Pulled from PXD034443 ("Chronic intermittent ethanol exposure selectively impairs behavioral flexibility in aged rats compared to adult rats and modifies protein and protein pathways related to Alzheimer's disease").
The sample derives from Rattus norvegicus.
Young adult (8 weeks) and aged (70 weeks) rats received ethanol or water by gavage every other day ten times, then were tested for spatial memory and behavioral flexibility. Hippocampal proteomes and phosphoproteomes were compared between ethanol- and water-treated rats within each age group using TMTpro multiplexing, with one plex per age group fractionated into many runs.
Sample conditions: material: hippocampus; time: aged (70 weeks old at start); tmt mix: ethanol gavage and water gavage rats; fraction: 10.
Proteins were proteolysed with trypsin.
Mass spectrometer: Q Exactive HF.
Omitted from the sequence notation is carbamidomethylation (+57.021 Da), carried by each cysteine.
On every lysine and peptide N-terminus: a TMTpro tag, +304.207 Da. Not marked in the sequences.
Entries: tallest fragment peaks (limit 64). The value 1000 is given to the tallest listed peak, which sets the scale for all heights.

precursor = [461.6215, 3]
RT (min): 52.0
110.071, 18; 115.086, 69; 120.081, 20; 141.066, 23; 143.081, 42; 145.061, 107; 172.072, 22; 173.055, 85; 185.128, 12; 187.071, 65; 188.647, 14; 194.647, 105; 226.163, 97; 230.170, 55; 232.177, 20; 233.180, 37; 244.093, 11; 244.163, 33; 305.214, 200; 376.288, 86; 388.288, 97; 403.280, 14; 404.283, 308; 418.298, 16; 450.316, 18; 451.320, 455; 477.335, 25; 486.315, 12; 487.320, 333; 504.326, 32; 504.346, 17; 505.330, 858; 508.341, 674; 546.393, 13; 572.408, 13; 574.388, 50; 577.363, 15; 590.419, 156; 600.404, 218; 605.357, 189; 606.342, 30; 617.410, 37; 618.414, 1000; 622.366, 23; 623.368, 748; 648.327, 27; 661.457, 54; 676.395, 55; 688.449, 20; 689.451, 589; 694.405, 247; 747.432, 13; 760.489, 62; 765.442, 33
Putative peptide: VTLAAN[Deamidated]GK
Estimated confidence: 99%
Next best: nothing close
PTMs: deamidation on N6 | Calculated mass: 1381.8426 Da | Intensity explained: 90% | Backbone bonds with an ion: 7 of 7 | Measured neutral mass: 1381.843 Da | Order not shown by the fragments: none
Assigned peaks: int. AA-CO at 115.086; int. AA at 143.081; int. N[Deamidated]G-CO at 145.061; int. N[Deamidated]G at 173.055; int. LA at 185.128; int. AN[Deamidated] at 187.071; y1^2 at 226.163; int. AN[Deamidated]G at 244.093; intact tag at 305.214; a1 at 376.288; b1 at 404.283; y1 at 451.320; a2 at 477.335; b2-H2O at 487.320; b2 at 505.330; y2 at 508.341; a3 at 590.419; b3-H2O at 600.404; y3-H2O at 605.357; y3-NH3 at 606.342; b3 at 618.414; y3 at 623.368; a4 at 661.457; y4-H2O at 676.395; b4 at 689.451; y4 at 694.405; b5 at 760.489; y5 at 765.442